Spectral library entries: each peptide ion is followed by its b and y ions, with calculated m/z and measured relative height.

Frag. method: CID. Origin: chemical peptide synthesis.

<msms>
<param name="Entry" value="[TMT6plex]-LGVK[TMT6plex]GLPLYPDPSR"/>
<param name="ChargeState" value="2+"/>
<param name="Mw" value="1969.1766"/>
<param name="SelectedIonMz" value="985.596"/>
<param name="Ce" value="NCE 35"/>
<masses>343.254 359.204 400.276 499.344 571.283 618.926 700.458 734.347 736.427 806.497 814.472 856.602 898.540 913.624 944.484 1026.708 1057.568 1114.589 1236.844 1399.908 1471.847 1611.987 1627.937 1796.072</masses>
<heights>2 58 2 2 5 3 5 4 3 10 5 9 2 6 18 26 2 9 6 18 4 100 6 2</heights>
<ion>"b1" "y3" "b2" "b3" "y5" "b8++" "b9++" "y6" "y11++" "b11++" "y13++" "b4" "b13++" "b5" "y8" "b6" "y9" "y10" "b8" "b9" "y11" "b11" "y13" "b13"</ion>
</msms>

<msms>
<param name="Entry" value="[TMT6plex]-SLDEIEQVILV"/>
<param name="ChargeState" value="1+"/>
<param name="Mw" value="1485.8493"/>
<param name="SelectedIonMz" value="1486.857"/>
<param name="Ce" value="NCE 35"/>
<masses>545.313 674.356 787.440 916.482 1044.541 1143.609 1256.694 1369.778</masses>
<heights>9 6 10 16 37 81 100 71</heights>
<ion>"b3" "b4" "b5" "b6" "b7" "b8" "b9" "b10"</ion>
</msms>

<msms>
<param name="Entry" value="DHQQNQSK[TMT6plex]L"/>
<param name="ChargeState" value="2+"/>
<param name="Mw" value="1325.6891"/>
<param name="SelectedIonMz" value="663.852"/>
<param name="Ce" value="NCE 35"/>
<masses>253.093 312.130 352.729 376.160 381.152 419.676 473.780 489.360 509.210 537.809 576.392 598.305 606.338 623.253 704.450 751.312 818.493 838.344 946.552 1074.610</masses>
<heights>28 1 1 2 15 1 3 14 12 22 33 100 71 16 20 14 23 7 35 26</heights>
<ion>"b2" "b5++" "y4++" "b6++" "b3" "b7++" "y6++" "y2" "b4" "y7++" "y3" "b8++" "y8++" "b5" "y4" "b6" "y5" "b7" "y6" "y7"</ion>
</msms>

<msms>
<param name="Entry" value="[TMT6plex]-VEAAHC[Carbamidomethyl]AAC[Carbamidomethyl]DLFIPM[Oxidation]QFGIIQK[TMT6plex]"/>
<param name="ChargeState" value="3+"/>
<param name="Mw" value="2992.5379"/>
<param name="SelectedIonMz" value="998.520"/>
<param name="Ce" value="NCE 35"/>
<masses>376.276 458.281 484.745 504.334 520.263 529.318 600.355 617.418 653.873 657.792 710.415 714.334 730.502 737.414 783.949 787.524 840.491 844.410 892.937 897.445 898.005 934.592 966.454 968.482 978.020 1030.484 1039.519 1062.651 1104.018 1132.529 1189.071 1199.550 1209.686 1245.613 1268.639 1306.739 1309.642 1314.577 1419.823 1427.661 1566.891 1574.729 1679.976 1687.813</masses>
<heights>8 1 2 8 4 2 8 16 59 29 10 34 2 2 1 93 1 73 2 3 2 12 14 5 15 4 3 4 9 3 13 1 2 11 1 100 13 2 12 2 2 5 1 27</heights>
<ion>"y1" "b2" "b7++" "y2" "b8++" "b3" "b4" "y3" "y9++" "b10++" "y10++" "b11++" "y4" "b5" "y11++" "y5" "y12++" "b13++" "b14++" "b6" "y13++" "y6" "b15++" "b7" "y14++" "b16++" "b8" "y7" "b17++" "b18++" "b19++" "b9" "y8" "b20++" "y20++" "y9" "b21++" "b10" "y10" "b11" "y11" "b12" "y12" "b13"</ion>
</msms>

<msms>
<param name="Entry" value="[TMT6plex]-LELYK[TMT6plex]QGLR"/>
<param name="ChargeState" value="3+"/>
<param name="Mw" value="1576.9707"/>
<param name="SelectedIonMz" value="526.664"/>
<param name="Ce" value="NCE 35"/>
<masses>175.119 288.203 343.254 345.224 415.774 472.297 473.283 497.306 553.355 585.381 617.384 618.369 645.895 702.437 748.444</masses>
<heights>17 1 9 10 5 31 10 9 88 19 44 37 100 97 4</heights>
<ion>"y1" "y2" "b1" "y3" "y5++" "b2" "y4" "y6++" "b5++" "b3" "b6++" "y8++" "b7++" "b8++" "b4"</ion>
</msms>

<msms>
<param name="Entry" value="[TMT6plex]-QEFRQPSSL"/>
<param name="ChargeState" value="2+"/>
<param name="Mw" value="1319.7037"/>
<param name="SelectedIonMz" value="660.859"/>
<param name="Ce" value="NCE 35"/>
<masses>219.134 306.166 358.229 395.724 403.219 459.753 487.271 508.280 531.277 551.796 595.312 634.340 687.378 790.441 834.447 918.500 963.489 1102.584</masses>
<heights>4 2 29 47 20 49 91 6 7 37 59 25 9 28 100 12 36 2</heights>
<ion>"y2" "y3" "b1" "b4++" "y4" "b5++" "b2" "b6++" "y5" "b7++" "b8++" "b3" "y6" "b4" "y7" "b5" "y8" "b7"</ion>
</msms>

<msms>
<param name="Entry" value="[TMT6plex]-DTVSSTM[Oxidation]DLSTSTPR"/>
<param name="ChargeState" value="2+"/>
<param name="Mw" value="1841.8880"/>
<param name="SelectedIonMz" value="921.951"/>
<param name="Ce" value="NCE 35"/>
<masses>272.172 345.197 373.219 446.245 460.251 545.313 561.299 562.766 632.345 648.331 699.332 719.377 749.856 761.415 820.425 876.442 967.460 1023.478 1082.487 1124.525 1195.571 1211.557 1282.603 1298.589 1383.651 1397.658 1498.705 1571.731 1668.784</masses>
<heights>3 19 1 11 5 28 5 2 8 11 1 6 4 100 4 9 2 3 49 4 4 7 3 14 3 4 6 3 3</heights>
<ion>"y2" "b1" "y3" "b2" "y4" "b3" "y5" "y10++" "b4" "y6" "y13++" "b5" "y14++" "y7" "b6" "y8" "b7" "y9" "b8" "y10" "b9" "y11" "b10" "y12" "b11" "y13" "y14" "b13" "b14"</ion>
</msms>

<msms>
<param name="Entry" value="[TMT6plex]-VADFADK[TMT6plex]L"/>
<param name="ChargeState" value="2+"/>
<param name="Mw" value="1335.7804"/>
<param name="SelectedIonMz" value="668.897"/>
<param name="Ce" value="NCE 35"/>
<masses>329.239 400.276 489.360 515.303 603.350 604.387 662.371 675.424 733.408 822.492 848.435 937.519 1008.556</masses>
<heights>16 10 100 88 29 14 1 7 7 66 80 11 26</heights>
<ion>"b1" "b2" "y2" "b3" "b7++" "y3" "b4" "y4" "b5" "y5" "b6" "y6" "y7"</ion>
</msms>

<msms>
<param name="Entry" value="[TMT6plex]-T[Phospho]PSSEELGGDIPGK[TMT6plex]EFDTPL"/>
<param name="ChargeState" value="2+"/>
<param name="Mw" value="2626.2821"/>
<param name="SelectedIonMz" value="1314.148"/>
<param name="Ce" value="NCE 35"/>
<masses>411.184 592.298 595.269 673.382 682.301 721.340 730.895 759.406 811.344 844.459 940.386 953.982 973.501 1017.017 1018.503 1053.470 1060.533 1078.598 1092.037 1109.060 1110.492 1135.620 1149.551 1167.513 1200.075 1232.672 1248.601 1282.540 1345.756 1395.624 1460.783 1492.677 1517.805 1549.698 1574.826 1687.910 1816.953 1945.996</masses>
<heights>13 1 2 7 2 2 3 2 6 4 18 7 5 20 10 14 4 13 25 32 15 15 100 16 15 76 8 56 49 28 6 3 8 2 17 8 5 4</heights>
<ion>"b1" "y5" "b3" "y10++" "b4" "y6" "y11++" "y12++" "b5" "y14++" "b6" "b14++" "y16++" "y17++" "b15++" "b7" "y18++" "y7" "b16++" "y19++" "b8" "y8" "b17++" "b9" "b18++" "y9" "b19++" "b10" "y10" "b11" "y11" "b12" "y12" "b13" "y13" "y14" "y15" "y16"</ion>
</msms>